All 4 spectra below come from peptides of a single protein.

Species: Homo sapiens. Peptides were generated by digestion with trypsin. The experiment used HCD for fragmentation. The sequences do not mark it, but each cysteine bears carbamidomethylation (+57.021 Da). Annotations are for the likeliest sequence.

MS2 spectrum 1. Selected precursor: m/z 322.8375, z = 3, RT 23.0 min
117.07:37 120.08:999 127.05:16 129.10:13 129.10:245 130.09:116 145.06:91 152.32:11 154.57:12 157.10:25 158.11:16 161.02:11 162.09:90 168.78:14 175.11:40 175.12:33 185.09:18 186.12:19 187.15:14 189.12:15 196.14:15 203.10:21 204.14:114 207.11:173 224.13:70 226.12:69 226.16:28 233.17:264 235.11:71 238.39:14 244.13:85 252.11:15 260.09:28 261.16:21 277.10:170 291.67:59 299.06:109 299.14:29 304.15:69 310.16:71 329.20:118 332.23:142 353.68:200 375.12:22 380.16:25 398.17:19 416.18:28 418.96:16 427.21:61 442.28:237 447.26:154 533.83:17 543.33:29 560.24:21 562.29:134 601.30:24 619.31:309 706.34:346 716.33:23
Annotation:
mz,ion
204.14,y2
332.23,y3
447.26,y4
224.13,y4^2
562.29,y5
619.31,y6
310.16,y6^2
706.34,y7
353.68,y7^2
427.21,y8^2
261.16,b2
129.10,y1-18
130.09,y1-17
186.12,y2-18
158.11,y3-17^2
601.30,y6-18
233.17,a2
117.07,int(SG-28)
127.05,int(SG-18)
145.06,int(SG)
207.11,int(FS-28)
235.11,int(FS)
244.13,int(DK)
260.09,int(SGD)
375.12,int(SGDD)
416.18,int(GDDK)
120.08,imm(F)
Candidate sequences: {"LFSGDDKGK": "99%"}

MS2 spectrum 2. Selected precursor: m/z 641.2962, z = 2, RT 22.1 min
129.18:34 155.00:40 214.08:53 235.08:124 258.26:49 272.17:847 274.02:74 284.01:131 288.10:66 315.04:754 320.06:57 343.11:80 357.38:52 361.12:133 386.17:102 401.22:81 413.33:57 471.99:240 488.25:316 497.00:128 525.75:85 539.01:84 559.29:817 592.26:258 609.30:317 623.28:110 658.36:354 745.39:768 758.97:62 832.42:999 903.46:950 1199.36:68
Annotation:
mz,ion
272.17,y2
401.22,y3
488.25,y4
559.29,y5
658.36,y6
745.39,y7
832.42,y8
903.46,y9
525.75,y10^2
214.08,b3-18
361.12,b4-18
386.17,b5-64
609.30,prec-64^2
235.08,int(SM[+15.9949])
Candidate sequences: {"GSSM[+15.9949]ASSVASEPR": "99%"}

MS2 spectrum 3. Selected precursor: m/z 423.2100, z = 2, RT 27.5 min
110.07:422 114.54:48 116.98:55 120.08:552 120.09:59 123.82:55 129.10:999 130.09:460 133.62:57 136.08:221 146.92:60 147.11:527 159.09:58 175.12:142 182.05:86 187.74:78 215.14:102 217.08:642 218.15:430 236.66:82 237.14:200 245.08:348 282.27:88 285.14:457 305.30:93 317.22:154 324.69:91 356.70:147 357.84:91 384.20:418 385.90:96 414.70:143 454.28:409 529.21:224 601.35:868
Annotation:
mz,ion
147.11,y1
218.15,y2
317.22,y3
454.28,y4
601.35,y5
245.08,b2
529.21,b4
129.10,y1-18
130.09,y1-17
356.70,y6-18^2
217.08,a2
414.70,prec-17^2
237.14,int(HV)
285.14,int(FH)
384.20,int(FHV)
110.07,imm(H)
120.08,imm(F)
Candidate sequences: {"N[+0.9840]EFHVAK": "90%"}

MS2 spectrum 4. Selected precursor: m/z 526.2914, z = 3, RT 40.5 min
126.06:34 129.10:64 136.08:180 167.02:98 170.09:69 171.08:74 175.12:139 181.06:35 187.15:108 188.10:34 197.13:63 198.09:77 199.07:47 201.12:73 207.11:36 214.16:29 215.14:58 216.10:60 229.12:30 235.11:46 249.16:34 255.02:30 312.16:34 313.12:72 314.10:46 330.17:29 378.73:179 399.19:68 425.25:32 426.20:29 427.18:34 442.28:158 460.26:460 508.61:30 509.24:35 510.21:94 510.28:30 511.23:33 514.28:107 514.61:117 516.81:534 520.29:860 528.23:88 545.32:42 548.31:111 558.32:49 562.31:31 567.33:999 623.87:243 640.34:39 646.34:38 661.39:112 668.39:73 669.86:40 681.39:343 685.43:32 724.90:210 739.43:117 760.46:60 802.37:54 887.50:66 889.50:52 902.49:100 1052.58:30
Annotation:
mz,ion
175.12,y1
442.28,y4
378.73,y7^2
460.26,y8^2
516.81,y9^2
567.33,y10^2
623.87,y11^2
681.39,y12^2
724.90,y13^2
216.10,b2
668.39,y6-17
739.43,y7-17
902.49,y8-17
558.32,y10-18^2
198.09,b2-18
199.07,b2-17
313.12,b3-18
314.10,b3-17
426.20,b4-18
427.18,b4-17
188.10,a2
520.29,prec-18^3
187.15,int(LT-28)
197.13,int(LT-18)
201.12,int(DL-28)
207.11,int(YA-28)
215.14,int(LT)
229.12,int(DL)
235.11,int(YA)
312.16,int(DLT-18)
330.17,int(DLT)
136.08,imm(Y)
Candidate sequences: {"QSDLTLYASRPGLR": "99%"}

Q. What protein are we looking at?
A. Tectonin beta-propeller repeat-containing protein 2 (TECPR2, O15040).

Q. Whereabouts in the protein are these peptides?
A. LFSGDDKGK (142-150), QSDLTLYASRPGLR (228-241), GSSMASSVASEPR (395-407), NEFHVAK (1095-1101).

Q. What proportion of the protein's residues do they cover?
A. 43 of 1411 residues covered (3%).